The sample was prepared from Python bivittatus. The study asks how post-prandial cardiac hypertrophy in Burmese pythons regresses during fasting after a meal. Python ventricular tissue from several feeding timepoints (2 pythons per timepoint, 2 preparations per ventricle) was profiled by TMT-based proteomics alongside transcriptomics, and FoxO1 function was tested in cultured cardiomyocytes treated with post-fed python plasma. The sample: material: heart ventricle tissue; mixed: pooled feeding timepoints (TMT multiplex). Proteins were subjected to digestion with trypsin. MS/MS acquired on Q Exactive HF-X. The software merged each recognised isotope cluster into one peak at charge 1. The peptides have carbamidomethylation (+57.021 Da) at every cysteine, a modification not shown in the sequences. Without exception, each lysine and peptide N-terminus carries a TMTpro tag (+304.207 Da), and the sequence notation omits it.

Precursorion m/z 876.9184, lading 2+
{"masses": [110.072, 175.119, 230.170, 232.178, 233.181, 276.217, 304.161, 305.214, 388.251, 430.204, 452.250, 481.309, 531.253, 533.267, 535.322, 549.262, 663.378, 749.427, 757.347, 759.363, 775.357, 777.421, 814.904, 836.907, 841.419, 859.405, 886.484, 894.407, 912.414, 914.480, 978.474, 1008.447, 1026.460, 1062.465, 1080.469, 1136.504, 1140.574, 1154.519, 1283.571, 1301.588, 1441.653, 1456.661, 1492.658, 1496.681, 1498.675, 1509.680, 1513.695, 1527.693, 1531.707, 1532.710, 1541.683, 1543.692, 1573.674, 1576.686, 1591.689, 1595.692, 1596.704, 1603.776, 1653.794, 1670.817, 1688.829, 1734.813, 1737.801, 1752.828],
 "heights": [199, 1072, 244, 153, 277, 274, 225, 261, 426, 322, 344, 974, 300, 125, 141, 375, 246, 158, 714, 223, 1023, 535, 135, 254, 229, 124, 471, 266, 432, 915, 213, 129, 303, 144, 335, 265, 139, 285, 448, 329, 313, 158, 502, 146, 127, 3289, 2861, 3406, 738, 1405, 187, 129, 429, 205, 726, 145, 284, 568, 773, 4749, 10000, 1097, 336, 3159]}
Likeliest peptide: M(ox)FQNHP(ox)ETQER
ID confidence: doubtful, 25%
Runners-up: other (leaning, 75%)
Peak assignments: 110.072: immonium H, 175.119: y1, 304.161: y2, 305.214: intact tag, 452.250: b1, 533.267: y4, 535.322: b2-CH4SO, 663.378: b3-CH4SO, 757.347: y6-H2O, 775.357: y6, 777.421: b4-CH4SO, 841.419: b4, 894.407: y7-H2O, 912.414: y7, 914.480: b5-CH4SO, 978.474: b5, 1008.447: y8-H2O, 1026.460: y8, 1136.504: y9-H2O, 1154.519: y9, 1283.571: y10-H2O, 1301.588: y10, 1752.828: p